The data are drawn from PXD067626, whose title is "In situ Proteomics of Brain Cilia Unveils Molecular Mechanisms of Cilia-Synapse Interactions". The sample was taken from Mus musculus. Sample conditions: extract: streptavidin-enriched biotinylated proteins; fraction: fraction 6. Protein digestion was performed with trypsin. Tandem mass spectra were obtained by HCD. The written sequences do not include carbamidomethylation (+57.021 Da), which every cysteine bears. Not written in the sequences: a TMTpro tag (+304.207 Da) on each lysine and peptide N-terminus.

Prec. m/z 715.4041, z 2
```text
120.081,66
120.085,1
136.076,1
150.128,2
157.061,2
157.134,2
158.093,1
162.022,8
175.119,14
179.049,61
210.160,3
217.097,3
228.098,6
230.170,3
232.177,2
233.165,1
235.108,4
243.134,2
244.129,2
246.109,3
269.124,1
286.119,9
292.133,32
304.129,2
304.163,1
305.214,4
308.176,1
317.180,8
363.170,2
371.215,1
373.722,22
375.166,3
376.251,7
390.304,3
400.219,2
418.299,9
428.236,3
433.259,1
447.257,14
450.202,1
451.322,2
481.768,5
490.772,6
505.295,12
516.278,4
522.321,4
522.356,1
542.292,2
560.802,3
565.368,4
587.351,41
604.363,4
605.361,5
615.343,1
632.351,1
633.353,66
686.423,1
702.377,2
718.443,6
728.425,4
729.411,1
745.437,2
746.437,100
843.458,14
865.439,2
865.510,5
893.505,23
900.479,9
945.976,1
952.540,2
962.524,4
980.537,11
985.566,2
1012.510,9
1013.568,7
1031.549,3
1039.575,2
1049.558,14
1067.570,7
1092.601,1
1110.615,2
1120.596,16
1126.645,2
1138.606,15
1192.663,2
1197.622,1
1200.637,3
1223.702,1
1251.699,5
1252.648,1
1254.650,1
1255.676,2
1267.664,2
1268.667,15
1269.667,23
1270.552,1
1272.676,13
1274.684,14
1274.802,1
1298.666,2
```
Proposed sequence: IFYDGILER, high
Chemical formula: C61[13C]7H105N13[15N]2O18
Calculated monoisotopic mass: 1428.7938 Da
Error: -0.1 ppm
Matched intensity: 24%
Source protein: N-acetylaspartate synthetase (Nat8l, Q3UGX3)
Neutral mass: 1428.794 Da
Residues the ladder does not order: none
Annotation: immonium F 120.081; immonium Y 136.076; y1-NH3 158.093; y1 175.119; y2 304.163; cleaved tag 305.214; a1 390.304; y3-NH3 400.219; b1 418.299; b2 565.368; y5 587.351; y6 702.377; b3 728.425; b4 843.458; y7 865.439; b5 900.479; a6 985.566; y8 1012.510; b6 1013.568; b7 1126.645